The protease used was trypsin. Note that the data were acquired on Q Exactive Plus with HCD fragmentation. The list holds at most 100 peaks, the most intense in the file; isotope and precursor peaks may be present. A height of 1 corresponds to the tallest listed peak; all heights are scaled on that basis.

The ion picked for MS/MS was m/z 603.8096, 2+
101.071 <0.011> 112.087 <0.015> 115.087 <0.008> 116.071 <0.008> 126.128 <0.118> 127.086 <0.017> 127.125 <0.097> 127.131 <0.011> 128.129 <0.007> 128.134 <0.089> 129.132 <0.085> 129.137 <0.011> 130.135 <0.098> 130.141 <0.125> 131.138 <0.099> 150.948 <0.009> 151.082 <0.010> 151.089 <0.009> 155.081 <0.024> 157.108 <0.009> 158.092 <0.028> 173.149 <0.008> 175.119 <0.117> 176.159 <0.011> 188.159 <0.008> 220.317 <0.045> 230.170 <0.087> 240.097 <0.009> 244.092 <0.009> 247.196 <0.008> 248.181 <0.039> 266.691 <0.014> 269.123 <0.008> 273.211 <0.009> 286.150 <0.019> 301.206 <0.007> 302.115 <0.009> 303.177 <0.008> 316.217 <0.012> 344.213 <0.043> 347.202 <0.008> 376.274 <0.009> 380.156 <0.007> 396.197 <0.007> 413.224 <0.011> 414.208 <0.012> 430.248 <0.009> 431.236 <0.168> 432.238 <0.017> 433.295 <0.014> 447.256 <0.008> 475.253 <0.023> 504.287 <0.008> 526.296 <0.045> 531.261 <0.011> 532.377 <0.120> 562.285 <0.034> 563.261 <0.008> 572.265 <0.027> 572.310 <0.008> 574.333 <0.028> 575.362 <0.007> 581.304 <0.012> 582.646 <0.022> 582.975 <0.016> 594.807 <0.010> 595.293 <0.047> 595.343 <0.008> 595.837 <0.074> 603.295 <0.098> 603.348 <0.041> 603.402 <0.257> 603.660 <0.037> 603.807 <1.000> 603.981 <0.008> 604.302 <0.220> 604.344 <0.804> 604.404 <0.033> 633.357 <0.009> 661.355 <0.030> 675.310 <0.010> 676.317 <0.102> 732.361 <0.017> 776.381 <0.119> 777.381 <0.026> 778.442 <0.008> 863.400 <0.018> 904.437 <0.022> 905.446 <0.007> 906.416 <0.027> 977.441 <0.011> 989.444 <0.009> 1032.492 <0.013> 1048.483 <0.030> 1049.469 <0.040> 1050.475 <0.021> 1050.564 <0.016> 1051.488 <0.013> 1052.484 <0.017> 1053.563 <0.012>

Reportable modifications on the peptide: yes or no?
Yes - a TMT 6/10/11-plex tag on the N-terminus.

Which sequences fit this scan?
(tmt)-NMSVDQQR
How sure: 99%
Alternatives: none found

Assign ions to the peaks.
- 175.12: y1
- 303.18: y2
- 431.24: y3
- 732.36: y6
- 863.40: y7
- 344.21: b1
- 475.25: b2
- 562.29: b3
- 661.36: b4
- 776.38: b5
- 904.44: b6
- 1032.49: b7
- 157.11: y1-H2O
- 158.09: y1-NH3
- 286.15: y2-NH3
- 413.22: y3-H2O
- 414.21: y3-NH3
- 316.22: a1
- 447.26: a2
- 633.36: a4
- 594.81: p-H2O²⁺
- 595.29: p-NH3²⁺
- 603.81: p²⁺
- 101.07: Imm-Q
- 112.09: Imm-R-NH3
- 230.17: intact tag
- 126.13: reporter
- 127.13: reporter
- 127.13: reporter
- 128.13: reporter
- 128.13: reporter
- 129.13: reporter
- 129.14: reporter
- 130.14: reporter
- 130.14: reporter
- 131.14: reporter
- 432.24: y3 isotope
- 777.38: b5 isotope
- 905.45: b6 isotope

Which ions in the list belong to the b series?
b1, b2, b3, b4, b5, b6 and b7.

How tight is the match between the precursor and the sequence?
Against the calculated m/z of 603.8086, the error is +1.7 ppm.